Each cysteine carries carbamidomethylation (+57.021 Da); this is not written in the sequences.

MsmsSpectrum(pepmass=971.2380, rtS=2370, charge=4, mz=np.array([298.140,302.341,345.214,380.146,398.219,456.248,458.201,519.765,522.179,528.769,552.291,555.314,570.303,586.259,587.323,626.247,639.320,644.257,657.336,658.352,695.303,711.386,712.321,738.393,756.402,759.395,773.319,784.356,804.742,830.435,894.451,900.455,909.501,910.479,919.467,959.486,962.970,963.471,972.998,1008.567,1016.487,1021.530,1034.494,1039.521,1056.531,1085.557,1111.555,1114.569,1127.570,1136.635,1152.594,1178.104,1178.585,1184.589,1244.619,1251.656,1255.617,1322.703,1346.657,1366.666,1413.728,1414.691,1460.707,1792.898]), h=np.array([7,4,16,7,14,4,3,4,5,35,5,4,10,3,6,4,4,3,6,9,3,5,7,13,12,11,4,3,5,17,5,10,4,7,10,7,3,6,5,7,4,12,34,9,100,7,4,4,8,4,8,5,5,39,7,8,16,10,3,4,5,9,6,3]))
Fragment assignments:
- y3 +PTK, 345.214
- y6 +ANQ, 658.352
- y7 +T, 759.395
- y8 +A, 830.435
- y9 +E, 959.486
- y10 +P, 1056.531
- y10(2+), 528.769
- y11 +A, 1127.570
- y12 +G, 1184.589
- y13 +A, 1255.617
- b3 +LHF, 398.219
- b5 +TA, 570.303
- b6 +S, 657.336
- b7 +V, 756.402
- b8 +Y, 919.467
- b9 +D, 1034.494
- b11 +PL, 1244.619
- b13 +TD, 1460.707
- b19(2+), 1021.530
- b20(2+) +Q, 1085.557
- b22(2+) +GQ, 1178.104
- b23(3+) +G, 804.742
- y4-17, 456.248
- y10-18(2+), 519.765
- y14-17, 1366.666
- b5-18, 552.291
- b6-18, 639.320
- b7-18, 738.393
- b9-18, 1016.487
- int(APE), 298.140
- int(PLTDK), 555.314
Possible peptides: {"LHFTASVYDPLTDKPTGVVQGQGSQAGAPEATANQPTK": "99%"}
Modifications: none
Formula: C169H265N47O58
Monoisotopic mass: 3880.9232 Da
Error: -0.1 ppm
Explained intensity: 71%
Precursor neutral mass: 3880.923 Da
Order not shown by the fragments: L1-F3, T4-A5, P10-L11, T12-D13, K14-V19, G21-Q22, S24-Q25, A33-Q35, P36-K38

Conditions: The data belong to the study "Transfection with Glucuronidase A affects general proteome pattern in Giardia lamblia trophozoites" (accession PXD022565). Source organism: Giardia duodenalis assemblage B. Sample details: strain: WBC6; material: trophozoites; genotype: wild type (untransfected); medium: modified TYI-S-33. The digest was prepared with trypsin. Mass spectrometer: Q Exactive HF. Fragmentation method: HCD.